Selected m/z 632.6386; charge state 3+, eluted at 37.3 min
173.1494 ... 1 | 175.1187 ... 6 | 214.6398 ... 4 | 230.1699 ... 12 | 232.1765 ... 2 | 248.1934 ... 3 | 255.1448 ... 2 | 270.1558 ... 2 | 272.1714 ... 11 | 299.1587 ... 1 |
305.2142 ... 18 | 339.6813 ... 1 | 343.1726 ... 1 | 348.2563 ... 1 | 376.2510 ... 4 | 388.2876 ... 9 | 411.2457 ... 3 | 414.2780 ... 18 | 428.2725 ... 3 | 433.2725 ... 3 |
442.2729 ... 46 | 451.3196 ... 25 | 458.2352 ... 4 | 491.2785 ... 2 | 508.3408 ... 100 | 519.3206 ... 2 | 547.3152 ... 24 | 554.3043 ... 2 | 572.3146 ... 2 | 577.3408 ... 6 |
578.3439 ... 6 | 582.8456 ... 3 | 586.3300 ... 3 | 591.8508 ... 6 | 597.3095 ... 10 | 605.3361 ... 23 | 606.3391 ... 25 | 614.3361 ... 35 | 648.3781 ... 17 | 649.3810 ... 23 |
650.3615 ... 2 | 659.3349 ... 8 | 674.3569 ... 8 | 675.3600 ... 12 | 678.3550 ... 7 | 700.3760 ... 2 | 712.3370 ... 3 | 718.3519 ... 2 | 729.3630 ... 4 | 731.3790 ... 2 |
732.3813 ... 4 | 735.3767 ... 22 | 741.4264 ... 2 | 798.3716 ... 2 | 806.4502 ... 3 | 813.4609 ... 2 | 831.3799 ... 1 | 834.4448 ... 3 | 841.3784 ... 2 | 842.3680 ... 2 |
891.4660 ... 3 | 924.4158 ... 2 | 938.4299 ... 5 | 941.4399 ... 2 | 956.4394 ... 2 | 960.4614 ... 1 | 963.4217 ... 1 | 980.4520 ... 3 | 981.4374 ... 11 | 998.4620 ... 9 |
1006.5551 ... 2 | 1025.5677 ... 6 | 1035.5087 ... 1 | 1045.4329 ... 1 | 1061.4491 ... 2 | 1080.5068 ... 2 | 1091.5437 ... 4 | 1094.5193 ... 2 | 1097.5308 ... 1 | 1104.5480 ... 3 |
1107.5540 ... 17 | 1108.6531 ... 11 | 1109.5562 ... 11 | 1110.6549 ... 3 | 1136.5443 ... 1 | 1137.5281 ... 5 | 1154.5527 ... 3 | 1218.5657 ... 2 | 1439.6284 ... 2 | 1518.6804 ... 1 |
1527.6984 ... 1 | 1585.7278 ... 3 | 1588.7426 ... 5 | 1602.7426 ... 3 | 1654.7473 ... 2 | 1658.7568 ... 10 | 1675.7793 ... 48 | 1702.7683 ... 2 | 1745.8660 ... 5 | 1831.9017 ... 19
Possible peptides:
1. [TMTpro]-AGNMGVGM[Oxidation]EDGERPR: 0.99
Modified residues: a TMTpro tag on the N-terminus and oxidation on M8
Formula: C69[13C]7H127N23[15N]2O27S2
Theoretical neutral mass: 1894.8950 Da
Error: -0.6 ppm
Matched intensity: 25%
Protein match: Protein PRRC2A (Prrc2a, Q7TSC1)
Location: 1222-1236
Residues the ladder does not order: M8-E9, G11-E12
Ions assigned: y5 at 614.3361 | b3 at 547.3152 | b5 at 735.3767 | cleaved tag at 305.2142 | y2 at 272.1714 | y5-NH3 at 597.3095 | y9-CH4SO at 998.4620 | b4 at 678.3550 | y1 at 175.1187 | y6 at 729.3630 | b1 at 376.2510 | y3²⁺ at 214.6398 | y6-NH3 at 712.3370 | b2 at 433.2725 | y3 at 428.2725 | y11-CH4SO at 1154.5527 | a6 at 806.4502 | b6 at 834.4448 | b7 at 891.4660 | y3-NH3 at 411.2457 | y7-NH3 at 841.3784 | y2-NH3 at 255.1448 | a3 at 519.3206 | a4 at 650.3615 | y8-CH4SO at 941.4399 | b5-NH3 at 718.3519 | b10-CH4SO at 1218.5657 | y4-H2O²⁺ at 270.1558 | y9-NH3 at 1045.4329 | a1 at 348.2563 | y10-CH4SO at 1097.5308 | GER internal at 343.1726 | y5-NH3²⁺ at 299.1587

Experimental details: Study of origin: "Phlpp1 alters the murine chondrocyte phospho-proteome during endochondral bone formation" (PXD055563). The sample analysed here came from Mus musculus. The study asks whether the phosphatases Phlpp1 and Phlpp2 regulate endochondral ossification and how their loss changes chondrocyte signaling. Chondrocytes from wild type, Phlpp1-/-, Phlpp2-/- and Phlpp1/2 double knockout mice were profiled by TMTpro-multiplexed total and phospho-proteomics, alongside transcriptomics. Recorded for this sample: material: chondrocytes; extract: total protein (unenriched); fraction: 04. enzyme=trypsin. MS instrument: Orbitrap Fusion Lumos.